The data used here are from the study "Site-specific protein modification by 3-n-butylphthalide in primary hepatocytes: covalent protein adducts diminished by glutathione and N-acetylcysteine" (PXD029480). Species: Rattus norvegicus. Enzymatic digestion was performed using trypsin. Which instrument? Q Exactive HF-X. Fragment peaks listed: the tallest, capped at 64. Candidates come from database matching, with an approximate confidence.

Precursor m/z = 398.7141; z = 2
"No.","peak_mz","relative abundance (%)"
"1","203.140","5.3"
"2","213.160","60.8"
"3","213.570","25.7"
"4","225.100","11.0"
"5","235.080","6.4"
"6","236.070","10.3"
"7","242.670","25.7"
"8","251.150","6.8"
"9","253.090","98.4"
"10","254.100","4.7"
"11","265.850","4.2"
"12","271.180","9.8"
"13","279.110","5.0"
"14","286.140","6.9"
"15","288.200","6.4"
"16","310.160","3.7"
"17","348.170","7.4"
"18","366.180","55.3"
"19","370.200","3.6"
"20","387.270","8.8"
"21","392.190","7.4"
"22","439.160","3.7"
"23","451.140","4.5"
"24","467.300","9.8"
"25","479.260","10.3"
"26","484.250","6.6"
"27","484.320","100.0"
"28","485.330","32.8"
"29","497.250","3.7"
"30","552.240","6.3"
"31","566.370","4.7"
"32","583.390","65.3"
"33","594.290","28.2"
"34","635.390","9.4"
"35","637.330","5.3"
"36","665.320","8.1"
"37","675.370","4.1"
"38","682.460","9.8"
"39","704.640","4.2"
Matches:
1) DHILDAL - fairly confident
PTMs: none | Molecular formula: C35H57N9O12 | Monoisotopic mass: 795.4127 Da | Precursor error: +1.2 ppm | Share of listed intensity explained: 34% | Backbone bonds with an ion: 5 of 6 | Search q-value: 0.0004 | Neutral mass: 795.414 Da
Assignments: y2 = 203.140, a2 = 225.100, b2-H2O = 235.080, b2 = 253.090, b3-H2O = 348.170, b3 = 366.180, b4 = 479.260, b5 = 594.290, a6 = 637.330, b6 = 665.320